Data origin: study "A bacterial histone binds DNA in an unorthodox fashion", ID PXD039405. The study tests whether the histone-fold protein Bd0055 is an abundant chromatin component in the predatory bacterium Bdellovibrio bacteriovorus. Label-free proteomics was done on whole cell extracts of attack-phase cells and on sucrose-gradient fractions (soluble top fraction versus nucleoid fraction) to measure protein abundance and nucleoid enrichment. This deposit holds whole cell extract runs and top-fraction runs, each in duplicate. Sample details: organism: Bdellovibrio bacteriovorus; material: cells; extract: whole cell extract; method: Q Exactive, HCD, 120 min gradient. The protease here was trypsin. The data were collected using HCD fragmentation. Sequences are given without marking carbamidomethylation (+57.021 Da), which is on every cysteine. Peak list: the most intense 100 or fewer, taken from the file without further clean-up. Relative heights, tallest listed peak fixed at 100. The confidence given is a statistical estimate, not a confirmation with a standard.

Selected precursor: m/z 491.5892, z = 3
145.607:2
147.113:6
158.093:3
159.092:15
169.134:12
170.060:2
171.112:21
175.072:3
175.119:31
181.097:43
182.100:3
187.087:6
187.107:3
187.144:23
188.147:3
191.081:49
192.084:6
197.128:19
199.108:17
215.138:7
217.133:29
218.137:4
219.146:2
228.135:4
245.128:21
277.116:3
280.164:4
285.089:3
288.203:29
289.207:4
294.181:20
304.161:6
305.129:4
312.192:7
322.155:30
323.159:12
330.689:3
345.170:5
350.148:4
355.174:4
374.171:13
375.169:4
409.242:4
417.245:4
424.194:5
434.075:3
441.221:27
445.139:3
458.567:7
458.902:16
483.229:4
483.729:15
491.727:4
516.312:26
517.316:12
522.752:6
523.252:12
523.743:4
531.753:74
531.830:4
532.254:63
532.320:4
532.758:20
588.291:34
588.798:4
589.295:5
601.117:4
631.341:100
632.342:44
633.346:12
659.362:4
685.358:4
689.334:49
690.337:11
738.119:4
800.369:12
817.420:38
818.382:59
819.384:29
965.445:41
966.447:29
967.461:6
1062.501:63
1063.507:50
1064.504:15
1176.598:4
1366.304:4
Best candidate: VPTLPFETFHER
Conf.: 0.99
Modifications: none
Elemental formula: C69H101N17O19
Monoisotopic mass: 1471.7460 Da
Bonds covered: 10 of 11
Residues whose order the peaks leave open: T3-L4
Ions assigned:
- 158.093: y1-NH3
- 169.134: a2
- 171.112: int PT-CO
- 175.119: y1
- 181.097: int PT-H2O
- 182.100: int PT-H2O iso1
- 187.144: int TL-CO
- 188.147: int TL-CO iso1
- 197.128: b2
- 199.108: int PT
- 215.138: int TL
- 217.133: int PF-CO
- 218.137: int PF-CO iso1
- 245.128: int PF
- 277.116: int FE
- 280.164: b3-H2O
- 294.181: int PTL-H2O
- 304.161: y2
- 312.192: int PTL
- 345.170: y5(2+)
- 374.171: int PFE
- 409.242: int PTLP
- 424.194: y3-NH3
- 441.221: y3
- 458.567: y11(3+)
- 483.229: y7(2+)
- 522.752: y8-H2O(2+)
- 531.753: y8(2+)
- 532.254: y8(2+) iso1
- 532.758: y8(2+) iso2
- 588.291: y4
- 589.295: y4 iso1
- 685.358: int PTLPFE
- 689.334: y5
- 690.337: y5 iso1
- 800.369: y6-H2O
- 818.382: y6
- 819.384: y6 iso1
- 965.445: y7
- 966.447: y7 iso1
- 1062.501: y8
- 1063.507: y8 iso1
- 1064.504: y8 iso2
Probably mixed in: YWDVELR [z=2] - y2 288.203, b2 350.148, y3 417.245, y4 516.312, y5 631.341, y6 817.420